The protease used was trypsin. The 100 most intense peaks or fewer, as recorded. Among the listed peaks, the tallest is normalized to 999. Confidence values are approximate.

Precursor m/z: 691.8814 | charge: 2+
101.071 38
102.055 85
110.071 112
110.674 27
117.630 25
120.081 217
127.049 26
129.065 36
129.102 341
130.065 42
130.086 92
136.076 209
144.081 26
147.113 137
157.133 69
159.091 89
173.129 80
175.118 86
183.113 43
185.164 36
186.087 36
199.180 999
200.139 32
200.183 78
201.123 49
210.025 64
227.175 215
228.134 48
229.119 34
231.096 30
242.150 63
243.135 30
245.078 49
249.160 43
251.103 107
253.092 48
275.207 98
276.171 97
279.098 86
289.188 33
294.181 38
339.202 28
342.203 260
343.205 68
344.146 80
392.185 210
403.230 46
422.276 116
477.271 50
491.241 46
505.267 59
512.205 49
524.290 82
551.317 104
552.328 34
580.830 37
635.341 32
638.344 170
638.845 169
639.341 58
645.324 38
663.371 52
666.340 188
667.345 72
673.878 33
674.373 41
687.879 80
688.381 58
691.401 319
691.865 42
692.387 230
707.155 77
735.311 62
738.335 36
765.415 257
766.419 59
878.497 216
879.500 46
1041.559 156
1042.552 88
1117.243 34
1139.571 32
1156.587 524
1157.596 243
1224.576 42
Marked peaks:
  102.06 imm E
  120.08 imm F
  129.10 y1-H2O+
  130.09 y1-NH3+
  136.08 imm Y
  147.11 y1+
  199.18 a2+
  200.18 a2+ 13C
  201.12 int ID-CO
  227.18 b2+
  229.12 int ID
  245.08 int DE
  251.10 int DY-CO
  275.21 y2+
  276.17 int FK
  279.10 int DY
  342.20 b3+
  343.21 b3+ 13C
  344.15 int VDE
  422.28 y3+
  477.27 a4+
  505.27 b4+
  551.32 y4+
  635.34 y10++
  666.34 y5+
  667.35 y5+ 13C
  765.42 y6+
  766.42 y6+ 13C
  878.50 y7+
  879.50 y7+ 13C
  1041.56 y8+
  1139.57 y9-NH3+
  1156.59 y9+
  1157.60 y9+ 13C
Interpretation: LIDYLVDEFKK - 0.99
Chemical formula: C66H103N13O19
Calculated mass: 1381.7493 Da
Precursor error: -0.8 ppm
Cleavages seen: 10 of 10
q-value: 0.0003
Measured neutral mass: 1381.748 Da
Order not shown by the fragments: none